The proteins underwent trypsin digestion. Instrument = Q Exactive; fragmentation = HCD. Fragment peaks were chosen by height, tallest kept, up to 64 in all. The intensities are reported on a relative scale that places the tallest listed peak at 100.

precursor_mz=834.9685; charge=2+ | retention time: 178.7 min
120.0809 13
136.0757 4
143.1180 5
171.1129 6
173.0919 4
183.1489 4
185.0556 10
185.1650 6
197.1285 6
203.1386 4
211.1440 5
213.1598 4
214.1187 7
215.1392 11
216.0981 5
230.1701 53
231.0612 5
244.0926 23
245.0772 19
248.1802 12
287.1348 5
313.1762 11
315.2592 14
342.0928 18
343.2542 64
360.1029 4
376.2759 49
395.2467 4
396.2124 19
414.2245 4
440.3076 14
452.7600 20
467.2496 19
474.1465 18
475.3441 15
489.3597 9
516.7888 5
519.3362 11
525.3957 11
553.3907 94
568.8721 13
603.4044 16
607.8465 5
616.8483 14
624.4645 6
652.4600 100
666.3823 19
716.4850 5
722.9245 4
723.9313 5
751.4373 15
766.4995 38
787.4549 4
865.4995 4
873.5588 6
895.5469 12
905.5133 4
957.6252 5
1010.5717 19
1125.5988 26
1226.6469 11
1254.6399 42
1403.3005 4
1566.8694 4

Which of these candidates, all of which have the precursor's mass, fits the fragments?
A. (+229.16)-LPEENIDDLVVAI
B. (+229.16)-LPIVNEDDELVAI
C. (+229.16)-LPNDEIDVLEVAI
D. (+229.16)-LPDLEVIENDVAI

Answer: B
How many b and y ions match? 3 for A, 10 for B, 4 for C and 3 for D.

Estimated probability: 0.99
Peaks accounted for:
143.1180 internal VA-CO
171.1129 internal VA
183.1489 internal PI-CO
185.1650 internal IV-CO
203.1386 y2
211.1440 internal PI
213.1598 internal IV
214.1187 internal VN
216.0981 internal NE-CO
230.1701 tag ion
231.0612 internal DD
244.0926 internal NE
245.0772 internal ED
315.2592 a1
342.0928 internal EDD-H2O
343.2542 b1
360.1029 internal EDD
440.3076 b2
474.1465 internal NEDD
525.3957 a3
553.3907 b3
624.4645 a4
652.4600 b4
766.4995 b5
895.5469 b6
1010.5717 b7
1125.5988 b8
1226.6469 a9
1254.6399 b9